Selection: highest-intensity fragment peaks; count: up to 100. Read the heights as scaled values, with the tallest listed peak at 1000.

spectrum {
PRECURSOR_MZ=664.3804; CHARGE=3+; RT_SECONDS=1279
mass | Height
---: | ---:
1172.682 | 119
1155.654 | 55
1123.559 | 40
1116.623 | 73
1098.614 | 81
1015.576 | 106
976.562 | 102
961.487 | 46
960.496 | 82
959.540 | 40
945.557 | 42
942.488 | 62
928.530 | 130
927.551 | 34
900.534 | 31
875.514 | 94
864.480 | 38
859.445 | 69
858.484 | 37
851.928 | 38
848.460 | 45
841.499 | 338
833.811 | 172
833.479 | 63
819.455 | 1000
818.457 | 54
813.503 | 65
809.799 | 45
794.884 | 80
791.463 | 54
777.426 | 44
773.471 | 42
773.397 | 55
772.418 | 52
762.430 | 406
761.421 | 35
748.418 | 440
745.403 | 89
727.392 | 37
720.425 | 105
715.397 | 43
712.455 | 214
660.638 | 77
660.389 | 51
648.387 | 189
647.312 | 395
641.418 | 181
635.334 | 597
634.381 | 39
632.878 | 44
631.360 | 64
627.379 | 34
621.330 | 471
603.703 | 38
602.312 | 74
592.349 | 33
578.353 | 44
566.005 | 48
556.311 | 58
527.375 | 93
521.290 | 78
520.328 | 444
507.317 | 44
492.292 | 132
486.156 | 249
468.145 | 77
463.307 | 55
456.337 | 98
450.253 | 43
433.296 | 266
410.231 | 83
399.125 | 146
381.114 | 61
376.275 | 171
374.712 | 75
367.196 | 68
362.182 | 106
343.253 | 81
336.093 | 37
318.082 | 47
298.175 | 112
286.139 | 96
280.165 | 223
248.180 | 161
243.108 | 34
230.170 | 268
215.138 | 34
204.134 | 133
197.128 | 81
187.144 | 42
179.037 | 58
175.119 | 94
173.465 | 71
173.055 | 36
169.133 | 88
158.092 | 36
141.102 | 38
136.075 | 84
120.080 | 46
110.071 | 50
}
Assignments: 376.275 y1+; 433.296 y2+; 520.328 y3+; 648.387 y4+; 762.430 y5+; 875.514 y6+; 976.562 y7+; 1172.682 y9+; 450.253 b2+; 521.290 b3+; 635.334 b4+; 748.418 b5+; 819.455 b6+; 1015.576 b8+; 1116.623 b9+; 631.360 y4-NH3+; 745.403 y5-NH3+; 858.484 y6-NH3+; 959.540 y7-NH3+; 1155.654 y9-NH3+; 1098.614 b9-H2O+; 720.425 a5+; 791.463 a6+; 280.165 internal PVT-H2O; 298.175 internal PVT; 136.075 immonium Y; 230.170 intact tag
Rank 1: (tmt)-GYANIAPVTINQSGK(tmt)
Estimated confidence: 0.99
Mods: a TMT 6/10/11-plex tag on the N-terminus and a TMT 6/10/11-plex tag on K15 | Share of listed intensity explained: 47% | Backbone bonds with an ion: 12 of 14 | Protein's organism: Chaetomium thermophilum | Stretches of unproven order: G1-Y2, P7-V8

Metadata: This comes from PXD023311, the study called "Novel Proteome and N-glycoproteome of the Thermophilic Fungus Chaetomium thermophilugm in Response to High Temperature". This one is from Thermochaetoides thermophila. Proteins were proteolysed with trypsin. The instrument was Q Exactive Plus, and the fragmentation method was HCD.